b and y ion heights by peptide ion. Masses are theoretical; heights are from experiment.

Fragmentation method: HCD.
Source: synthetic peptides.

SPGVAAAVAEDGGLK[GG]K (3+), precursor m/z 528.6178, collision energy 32
147.1128	22	y_1
185.0921	14	b_2
242.1135	28	b_3
251.6710	3	y_3^2+
280.1818	11	y_4^2+
341.1819	17	b_4
366.2060	4	y_6^2+
389.2507	36	y_2
412.2191	15	b_5
466.2458	11	y_8^2+
483.2562	22	b_6
502.3347	21	y_3
554.2933	100	b_7
559.3562	33	y_4
616.3777	64	y_5
653.3617	73	b_8
724.3988	26	b_9
731.4046	85	y_6
853.4414	6	b_10
860.4472	40	y_7
931.4843	41	y_8
1030.5527	8	y_9
1101.5898	4	y_10

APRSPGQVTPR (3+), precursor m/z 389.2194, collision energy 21
136.5895	1	y_2^2+
169.0972	2	b_2
175.1190	5	y_1
187.1133	6	y_3^2+
236.6475	11	y_4^2+
255.1452	6	b_5^2+
272.1717	33	y_2
283.6559	17	b_6^2+
300.6768	4	y_5^2+
329.1876	8	y_6^2+
347.6852	57	b_7^2+
373.2194	87	y_3
377.7140	2	y_7^2+
397.2194	17	b_8^2+
412.2303	9	b_4
447.7432	7	b_9^2+
472.2878	100	y_4
496.2696	1	b_10^2+
499.2805	19	y_9^2+
547.8069	48	y_10^2+
566.3045	28	b_6
600.3464	11	y_5
657.3679	6	y_6
694.3631	44	b_7
793.4315	3	b_8

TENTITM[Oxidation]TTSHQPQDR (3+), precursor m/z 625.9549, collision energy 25
231.0975	39	b_2
345.1405	6	b_3
446.1881	8	b_4
515.2573	6	y_4
608.7724	6	y_10^2+
617.2744	8	b_11^2+
659.2962	50	y_11^2+
715.8383	33	y_12^2+
766.3621	25	y_13^2+
823.3835	100	y_14^2+

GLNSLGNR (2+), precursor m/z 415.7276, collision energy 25
171.1128	27	b_2
175.1190	4	y_1
285.1557	7	b_3
289.1619	3	y_2
330.6748	8	y_6^2+
346.1833	64	y_3
372.1878	7	b_4
459.2674	36	y_4
485.2718	2	b_5
546.2994	49	y_5
660.3423	100	y_6

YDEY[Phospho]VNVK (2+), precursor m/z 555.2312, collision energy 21
147.1128	33	y_1
246.1812	3	y_2
279.0975	76	b_2
360.2242	5	y_3
408.1401	11	b_3
416.1860	19	y_6^2+
459.2926	14	y_4
473.6995	17	y_7^2+
651.1698	4	b_4
702.3222	31	y_5
831.3648	100	y_6
946.3918	78	y_7
963.3495	14	b_7